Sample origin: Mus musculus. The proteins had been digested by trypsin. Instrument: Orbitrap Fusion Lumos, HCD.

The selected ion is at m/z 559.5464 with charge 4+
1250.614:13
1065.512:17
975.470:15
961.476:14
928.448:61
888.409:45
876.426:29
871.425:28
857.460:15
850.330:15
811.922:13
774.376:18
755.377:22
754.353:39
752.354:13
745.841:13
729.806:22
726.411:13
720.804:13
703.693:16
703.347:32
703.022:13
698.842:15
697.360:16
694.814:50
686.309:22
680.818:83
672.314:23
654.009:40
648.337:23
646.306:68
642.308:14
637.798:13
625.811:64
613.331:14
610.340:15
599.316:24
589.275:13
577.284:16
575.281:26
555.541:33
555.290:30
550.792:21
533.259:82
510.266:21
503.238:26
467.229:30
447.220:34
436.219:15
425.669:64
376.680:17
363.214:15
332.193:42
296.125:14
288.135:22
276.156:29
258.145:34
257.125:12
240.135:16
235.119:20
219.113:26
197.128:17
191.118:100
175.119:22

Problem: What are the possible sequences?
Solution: KGQAVELMKPHKPDREDEK
Conf.: 0.99

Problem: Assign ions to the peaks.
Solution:
| m/z | ion |
|---|---|
| 276.156 | y2+ |
| 888.409 | y7+ |
| 577.284 | y9++ |
| 1250.614 | y10+ |
| 625.811 | y10++ |
| 755.377 | y12++ |
| 811.922 | y13++ |
| 703.022 | y18+++ |
| 613.331 | b6+ |
| 726.411 | b7+ |
| 857.460 | b8+ |
| 610.340 | b11++ |
| 654.009 | b17+++ |
| 258.145 | y2-H2O+ |
| 555.290 | parent-NH3++++ |
| 257.125 | internal GQA |
| 363.214 | internal KPH |
| 555.541 | parent-NH3++++ isotope |

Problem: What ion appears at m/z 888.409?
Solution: m/z 888.409 corresponds to y7+, i.e. the last 7 residues (PDREDEK), charge 1+.

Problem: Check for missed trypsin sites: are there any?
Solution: Total missed: 2 (after K1 and R15).

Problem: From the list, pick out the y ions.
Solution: y2, y7, y9, y10, y12, y13 and y18.

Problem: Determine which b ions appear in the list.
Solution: b6, b7, b8, b11 and b17.